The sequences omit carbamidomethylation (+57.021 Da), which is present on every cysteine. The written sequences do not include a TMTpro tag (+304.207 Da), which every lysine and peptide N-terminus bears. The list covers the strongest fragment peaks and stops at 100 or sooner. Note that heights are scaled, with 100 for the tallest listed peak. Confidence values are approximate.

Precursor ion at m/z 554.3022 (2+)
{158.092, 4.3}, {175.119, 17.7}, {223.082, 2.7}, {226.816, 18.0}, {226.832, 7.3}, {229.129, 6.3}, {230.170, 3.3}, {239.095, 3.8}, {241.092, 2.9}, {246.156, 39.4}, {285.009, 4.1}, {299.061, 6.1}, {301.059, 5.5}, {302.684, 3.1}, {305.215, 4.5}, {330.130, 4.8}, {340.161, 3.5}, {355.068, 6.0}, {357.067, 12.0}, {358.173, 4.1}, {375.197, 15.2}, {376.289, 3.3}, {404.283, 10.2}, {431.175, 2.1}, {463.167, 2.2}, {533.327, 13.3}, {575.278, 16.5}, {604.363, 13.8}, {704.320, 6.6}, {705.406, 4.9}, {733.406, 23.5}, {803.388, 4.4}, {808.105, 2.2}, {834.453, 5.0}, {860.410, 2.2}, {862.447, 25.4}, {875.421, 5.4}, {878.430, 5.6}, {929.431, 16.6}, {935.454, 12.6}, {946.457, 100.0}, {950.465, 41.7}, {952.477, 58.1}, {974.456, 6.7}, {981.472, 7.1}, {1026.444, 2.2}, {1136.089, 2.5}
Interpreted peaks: y1 at 175.119, y2 at 246.156, y3 at 375.197, y5 at 575.278, y6 at 704.320, b1 at 404.283, b2 at 533.327, b3 at 604.363, b4 at 733.406, b5 at 862.447, y1-17 at 158.092, y2-17 at 229.129, y3-17 at 358.173, a1 at 376.289, a4 at 705.406, a5 at 834.453, internal EAE at 330.130, whole tag at 305.215
Proposed peptide: VEAEEAR
Match confidence: very strong
Close rivals: -
PTMs: only the fixed ones; Elemental formula: C40[13C]7H79N11[15N]2O17; Theoretical neutral mass: 1106.5892 Da; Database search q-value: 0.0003

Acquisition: enzyme=trypsin. The spectra were recorded on Orbitrap Fusion Lumos.